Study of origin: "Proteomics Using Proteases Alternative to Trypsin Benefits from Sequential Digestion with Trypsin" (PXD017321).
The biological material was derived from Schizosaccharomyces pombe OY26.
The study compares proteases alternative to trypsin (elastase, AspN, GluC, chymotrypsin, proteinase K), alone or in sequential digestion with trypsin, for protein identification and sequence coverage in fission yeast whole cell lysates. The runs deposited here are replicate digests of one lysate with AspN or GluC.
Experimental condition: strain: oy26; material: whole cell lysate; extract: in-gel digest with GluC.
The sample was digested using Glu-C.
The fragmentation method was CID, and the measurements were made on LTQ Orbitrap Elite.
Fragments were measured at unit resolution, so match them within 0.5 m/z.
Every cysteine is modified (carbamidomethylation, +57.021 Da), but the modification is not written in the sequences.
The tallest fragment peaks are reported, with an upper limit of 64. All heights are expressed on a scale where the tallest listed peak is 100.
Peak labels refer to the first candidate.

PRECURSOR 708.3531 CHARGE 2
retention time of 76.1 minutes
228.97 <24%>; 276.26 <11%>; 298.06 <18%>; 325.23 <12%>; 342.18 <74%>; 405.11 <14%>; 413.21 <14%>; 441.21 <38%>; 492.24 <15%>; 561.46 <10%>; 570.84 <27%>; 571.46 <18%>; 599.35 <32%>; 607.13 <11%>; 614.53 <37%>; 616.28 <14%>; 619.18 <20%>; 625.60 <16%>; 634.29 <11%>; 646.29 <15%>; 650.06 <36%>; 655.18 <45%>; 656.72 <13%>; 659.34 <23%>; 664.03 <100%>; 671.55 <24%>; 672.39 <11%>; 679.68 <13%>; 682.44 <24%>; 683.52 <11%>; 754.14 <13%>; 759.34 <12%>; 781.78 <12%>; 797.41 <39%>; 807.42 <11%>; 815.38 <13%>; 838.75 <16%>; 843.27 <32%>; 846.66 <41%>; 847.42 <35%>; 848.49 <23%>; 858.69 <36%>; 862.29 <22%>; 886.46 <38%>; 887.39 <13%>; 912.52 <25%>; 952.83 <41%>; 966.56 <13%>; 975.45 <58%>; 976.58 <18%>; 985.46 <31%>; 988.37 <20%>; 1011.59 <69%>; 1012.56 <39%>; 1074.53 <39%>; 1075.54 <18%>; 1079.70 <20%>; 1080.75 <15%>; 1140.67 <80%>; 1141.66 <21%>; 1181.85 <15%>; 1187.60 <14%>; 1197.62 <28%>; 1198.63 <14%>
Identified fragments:
y(3) 276.26
y(4) 405.11
y(6) 619.18
y(8) 847.42
y(9) 975.45
y(10) 1074.53
y(11) 1187.60
b(2) 228.97
b(3) 342.18
b(4) 441.21
b(6) 682.44
b(7) 797.41
b(8) 912.52
b(9) 1011.59
b(10) 1140.67
b(10)++ 570.84
b(11) 1197.62
b(11)++ 599.35
b(12)++ 664.03
b(3)-NH3 325.23
a(4) 413.21
b(6) M+1 683.52
y(8) M+1 848.49
y(9) M+1 976.58
b(9) M+1 1012.56
y(10) M+1 1075.54
b(10) M+1 1141.66
b(11) M+1 1198.63
Rank 1: NNLVKLDDVEGEA (high, 99%)
Molecular formula: C59H98N16O24; Calculated monoisotopic mass: 1414.6940 Da; Error: -1.7 ppm; Backbone bonds with an ion: 11 of 12; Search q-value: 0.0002; Protein match: RWD domain-containing protein C1393.09c (SPCC1393.09c, O94721); Position in protein: 203-215; Measured neutral mass: 1414.692 Da